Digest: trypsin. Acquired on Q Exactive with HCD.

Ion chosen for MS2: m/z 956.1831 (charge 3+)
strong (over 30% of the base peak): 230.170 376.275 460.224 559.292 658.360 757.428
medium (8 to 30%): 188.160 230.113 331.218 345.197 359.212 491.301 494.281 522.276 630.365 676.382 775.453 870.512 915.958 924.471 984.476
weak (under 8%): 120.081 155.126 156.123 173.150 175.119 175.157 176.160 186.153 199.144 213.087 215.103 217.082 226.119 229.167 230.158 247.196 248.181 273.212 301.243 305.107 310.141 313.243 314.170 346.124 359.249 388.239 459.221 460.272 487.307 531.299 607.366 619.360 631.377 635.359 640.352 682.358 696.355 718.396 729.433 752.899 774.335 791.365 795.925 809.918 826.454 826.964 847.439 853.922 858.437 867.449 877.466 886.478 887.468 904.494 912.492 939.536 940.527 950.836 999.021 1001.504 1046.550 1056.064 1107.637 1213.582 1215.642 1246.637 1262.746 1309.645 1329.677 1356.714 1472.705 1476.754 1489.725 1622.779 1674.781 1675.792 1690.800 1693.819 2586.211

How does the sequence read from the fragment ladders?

The precursor at m/z 956.1831, charge 3+, has a neutral mass of 2865.527 Da.

y-ion series, C-terminus onward, starting at 19.018 (water plus a proton):
y1 376.275: +357.257 = K(+229.16)
y2 491.301: +115.026 = D
y3 619.360: +128.059 = Q
y4 676.382: +57.022 = G
y5 775.453: +99.071 = V
y6 904.494: +129.041 = E
Last y -> MH+ (whole peptide): 1962.04 = a gap, not read here

b series, N-terminal residue first, counted from a proton (1.007):
b1 345.197: +344.190 = D with the terminal +229.16
b2 460.224: +115.027 = D
b3 559.292: +99.068 = V
b4 658.360: +99.068 = V
b5 757.428: +99.068 = V
b6 870.512: +113.084 = L/I
b? 1215.642: +345.130 = a gap, not read here
b? 1329.677: +114.035 = N
b? 1476.754: +147.077 = F

The complement of y 904.494 lies 486.29 from b 1476.754: a gap that could be E + K(+229.16)

From these steps alone: [+229.1629]-DDVVVL[gap 345.130]NF[gap 486.29]EVGQDK[+229.1629]. L stands for leucine or isoleucine, which have the same mass.

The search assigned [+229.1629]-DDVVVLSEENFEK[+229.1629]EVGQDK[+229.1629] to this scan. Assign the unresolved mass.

SEE weighs 345.117, for the gap of 345.130.
EK[+229.1629] weighs 486.300, for the gap of 486.29.
Total: 2865.522 Da calculated, 2865.527 Da from the precursor.

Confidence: high, 99%
Assignments: 120.081 (F immonium) | 199.144 (VV internal) | 215.103 (DV internal) | 217.082 (SE internal) | 230.170 (tag ion) | 314.170 (DVV internal) | 345.197 (b1) | 346.124 (SEE internal) | 359.249 (y1-NH3) | 376.275 (y1) | 460.224 (b2) | 487.307 (EK[+229.1629] internal) | 491.301 (y2) | 531.299 (a3) | 559.292 (b3) | 619.360 (y3) | 630.365 (a4) | 631.377 (y7++) | 640.352 (b4-H2O) | 658.360 (b4) | 676.382 (y4) | 729.433 (a5) | 757.428 (b5) | 775.453 (y5) | 826.454 (y10++) | 870.512 (b6) | 886.478 (y6-H2O) | 887.468 (y6-NH3) | 904.494 (y6) | 939.536 (b7-H2O) | 999.021 (y13++) | 1046.550 (b14++) | 1215.642 (b9) | 1329.677 (b10) | 1476.754 (b11)